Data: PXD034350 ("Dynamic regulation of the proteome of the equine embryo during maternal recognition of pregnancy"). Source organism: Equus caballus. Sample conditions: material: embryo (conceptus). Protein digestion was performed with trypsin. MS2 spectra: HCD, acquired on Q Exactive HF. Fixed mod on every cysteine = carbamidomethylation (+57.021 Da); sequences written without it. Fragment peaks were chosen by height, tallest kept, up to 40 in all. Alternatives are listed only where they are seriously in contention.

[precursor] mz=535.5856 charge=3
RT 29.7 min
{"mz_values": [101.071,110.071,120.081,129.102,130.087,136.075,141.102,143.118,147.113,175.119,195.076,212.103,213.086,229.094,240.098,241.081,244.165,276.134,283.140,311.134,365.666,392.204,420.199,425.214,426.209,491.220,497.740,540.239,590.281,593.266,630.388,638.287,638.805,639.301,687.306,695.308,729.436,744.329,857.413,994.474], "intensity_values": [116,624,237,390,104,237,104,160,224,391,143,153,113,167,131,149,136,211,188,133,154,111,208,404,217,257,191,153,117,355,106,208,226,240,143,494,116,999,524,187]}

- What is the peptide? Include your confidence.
  QEAPGQHLGFDYSR [0.99]

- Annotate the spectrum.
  [(175.12, "y1"), (425.21, "y3"), (540.24, "y4"), (687.31, "y5"), (744.33, "y6"), (857.41, "y7"), (994.47, "y8"), (497.74, "y8++"), (590.28, "y10++"), (638.81, "y11++"), (426.21, "y11+++"), (240.10, "b2-H2O"), (241.08, "b2-NH3"), (311.13, "b3-H2O"), (593.27, "b6-H2O"), (365.67, "b7-H2O++"), (101.07, "a1"), (283.14, "internal PGQ"), (420.20, "internal PGQH"), (110.07, "Imm-H"), (120.08, "Imm-F"), (136.08, "Imm-Y"), (639.30, "y11++ isotope")]